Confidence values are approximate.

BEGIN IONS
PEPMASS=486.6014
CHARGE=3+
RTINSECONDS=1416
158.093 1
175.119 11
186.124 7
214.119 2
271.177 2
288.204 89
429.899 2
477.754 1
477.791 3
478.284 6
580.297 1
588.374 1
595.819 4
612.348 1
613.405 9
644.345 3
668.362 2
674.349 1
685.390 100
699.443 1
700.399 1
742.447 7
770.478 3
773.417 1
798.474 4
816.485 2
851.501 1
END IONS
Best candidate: VAPPGLSHSPRPDK
Match confidence: uncertain
Neutral mass: 1456.782 Da
Peaks accounted for: 429.90 [y12(3+)] | 595.82 [y11(2+)] | 612.35 [y5] | 644.35 [y12(2+)]

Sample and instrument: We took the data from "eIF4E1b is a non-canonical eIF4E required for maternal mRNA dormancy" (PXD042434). Sample: Danio rerio. The digesting enzyme was trypsin. Which fragmentation method? HCD.